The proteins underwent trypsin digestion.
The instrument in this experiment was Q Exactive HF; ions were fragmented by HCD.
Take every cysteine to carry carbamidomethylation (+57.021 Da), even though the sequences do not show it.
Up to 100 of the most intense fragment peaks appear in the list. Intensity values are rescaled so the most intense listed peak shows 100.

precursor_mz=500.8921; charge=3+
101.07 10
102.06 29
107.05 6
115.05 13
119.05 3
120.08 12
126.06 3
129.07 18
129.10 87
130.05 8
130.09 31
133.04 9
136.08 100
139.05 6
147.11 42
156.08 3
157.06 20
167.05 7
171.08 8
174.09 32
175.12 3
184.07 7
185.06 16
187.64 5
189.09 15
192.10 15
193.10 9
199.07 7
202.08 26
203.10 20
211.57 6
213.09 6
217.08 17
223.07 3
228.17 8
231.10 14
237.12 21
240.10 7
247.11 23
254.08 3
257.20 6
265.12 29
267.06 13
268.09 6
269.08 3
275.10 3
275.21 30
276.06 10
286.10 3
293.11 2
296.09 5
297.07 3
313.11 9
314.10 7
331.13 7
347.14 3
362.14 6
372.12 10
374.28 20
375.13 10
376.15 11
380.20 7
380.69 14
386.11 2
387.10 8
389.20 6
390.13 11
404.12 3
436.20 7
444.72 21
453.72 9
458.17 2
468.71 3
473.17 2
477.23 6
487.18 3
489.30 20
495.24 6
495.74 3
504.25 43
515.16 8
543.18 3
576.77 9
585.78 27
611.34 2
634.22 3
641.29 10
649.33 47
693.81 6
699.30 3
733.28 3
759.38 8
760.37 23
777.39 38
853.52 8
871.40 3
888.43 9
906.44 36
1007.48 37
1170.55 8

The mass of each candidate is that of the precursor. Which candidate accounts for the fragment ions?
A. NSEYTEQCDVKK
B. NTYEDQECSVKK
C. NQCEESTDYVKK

Final answer: A, NSEYTEQCDVKK. Tally of matched b and y ions: 17 for A, 5 for B and 5 for C.

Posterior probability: 99%
Matched peaks: y1 at 147.11 | y2 at 275.21 | y3 at 374.28 | y3^2+ at 187.64 | y4 at 489.30 | y5 at 649.33 | y6 at 777.39 | y6^2+ at 389.20 | y7 at 906.44 | y7^2+ at 453.72 | y8 at 1007.48 | y8^2+ at 504.25 | y9 at 1170.55 | y9^2+ at 585.78 | y11^2+ at 693.81 | b2 at 202.08 | b3 at 331.13 | y1-H2O at 129.10 | y1-NH3 at 130.09 | y2-H2O at 257.20 | y6-H2O at 759.38 | y6-NH3 at 760.37 | y6-H2O^2+ at 380.20 | y6-NH3^2+ at 380.69 | y7-H2O at 888.43 | y7-H2O^2+ at 444.72 | y8-H2O^2+ at 495.24 | y8-NH3^2+ at 495.74 | y9-H2O^2+ at 576.77 | y10-H2O^2+ at 641.29 | b2-H2O at 184.07 | b2-NH3 at 185.06 | b3-H2O at 313.11 | b3-NH3 at 314.10 | a2 at 174.09 | SE-CO internal at 189.09 | SE-H2O internal at 199.07 | TE-CO internal at 203.10 | TE-H2O internal at 213.09 | SE internal at 217.08 | VK internal at 228.17 | TE internal at 231.10 | YT-CO internal at 237.12 | YT-H2O internal at 247.11 | YT internal at 265.12 | EY-H2O internal at 275.10 | CD internal at 276.06 | EY internal at 293.11 | CDV internal at 375.13 | QCD internal at 404.12 | imm. Q at 101.07 | imm. E at 102.06 | imm. C(cam) at 133.04 | imm. Y at 136.08